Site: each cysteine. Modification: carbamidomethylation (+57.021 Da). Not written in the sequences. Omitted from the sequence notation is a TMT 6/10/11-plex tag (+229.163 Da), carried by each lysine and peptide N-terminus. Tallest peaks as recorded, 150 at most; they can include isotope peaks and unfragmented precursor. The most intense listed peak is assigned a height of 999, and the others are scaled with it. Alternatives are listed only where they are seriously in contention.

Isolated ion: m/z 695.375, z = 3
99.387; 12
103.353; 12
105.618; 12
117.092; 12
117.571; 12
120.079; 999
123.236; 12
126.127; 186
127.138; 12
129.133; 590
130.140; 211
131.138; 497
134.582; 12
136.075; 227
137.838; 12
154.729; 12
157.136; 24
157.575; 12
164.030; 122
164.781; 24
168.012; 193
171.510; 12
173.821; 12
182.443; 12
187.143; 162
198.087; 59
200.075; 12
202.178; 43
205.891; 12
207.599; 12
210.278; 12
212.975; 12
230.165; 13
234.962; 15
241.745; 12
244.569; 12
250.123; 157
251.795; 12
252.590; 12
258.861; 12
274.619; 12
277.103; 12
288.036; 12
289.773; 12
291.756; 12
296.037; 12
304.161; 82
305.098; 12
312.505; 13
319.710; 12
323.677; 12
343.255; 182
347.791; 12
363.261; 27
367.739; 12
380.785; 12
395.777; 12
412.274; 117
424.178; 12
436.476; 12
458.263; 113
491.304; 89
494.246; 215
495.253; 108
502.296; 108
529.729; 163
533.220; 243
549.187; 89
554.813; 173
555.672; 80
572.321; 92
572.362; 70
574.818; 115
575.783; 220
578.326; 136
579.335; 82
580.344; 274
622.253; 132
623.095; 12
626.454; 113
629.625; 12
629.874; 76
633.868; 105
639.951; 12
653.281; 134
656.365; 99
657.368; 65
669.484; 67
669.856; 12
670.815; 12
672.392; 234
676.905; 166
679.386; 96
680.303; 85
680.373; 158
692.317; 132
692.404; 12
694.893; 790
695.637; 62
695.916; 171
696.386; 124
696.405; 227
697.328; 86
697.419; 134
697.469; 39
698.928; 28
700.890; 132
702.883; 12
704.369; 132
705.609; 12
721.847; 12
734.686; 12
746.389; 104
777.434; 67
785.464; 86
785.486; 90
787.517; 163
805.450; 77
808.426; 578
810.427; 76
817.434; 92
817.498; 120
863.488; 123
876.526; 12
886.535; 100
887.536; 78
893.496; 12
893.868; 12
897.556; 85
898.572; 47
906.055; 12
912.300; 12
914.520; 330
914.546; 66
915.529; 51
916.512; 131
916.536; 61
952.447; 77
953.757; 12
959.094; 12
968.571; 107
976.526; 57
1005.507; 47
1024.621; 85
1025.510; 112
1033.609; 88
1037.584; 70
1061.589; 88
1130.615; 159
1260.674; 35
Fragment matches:
m/z 120.079: imm. F
m/z 126.127: reporter ion
m/z 127.138: reporter ion
m/z 129.133: reporter ion
m/z 130.140: reporter ion
m/z 131.138: reporter ion
m/z 458.263: b2
m/z 491.304: y2
m/z 578.326: y3
m/z 672.392: b4
m/z 679.386: y4
m/z 785.486: b5
m/z 808.426: y5
m/z 914.520: b6
m/z 915.529: b6 iso1
m/z 1005.507: y7-H2O
m/z 1061.589: b7
m/z 1130.615: b8-H2O
Sequences that fit: {"MPLTIEFSQETSDK": "highly likely"}
Molecular formula: C86[13C]8H152N18[15N]2O30S
Monoisotopic mass: 2083.0913 Da
Share of listed intensity explained: 32%
Bonds covered: 9 of 13
Stretches of unproven order: M1-P2, L3-T4, S8-Q9, D13-K14

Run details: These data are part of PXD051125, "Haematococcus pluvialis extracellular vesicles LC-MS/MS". Experimental condition: organism: Haematococcus pluvialis; material: extracellular vesicles from culture medium; treatment: high light (350 µmol/m2/s) and sodium acetate (45 mM) stress; extract: exosome protein extraction kit, tryptic peptides; method: TMT labelling, HPLC fractionation, LC-MS/MS. Protease: trypsin.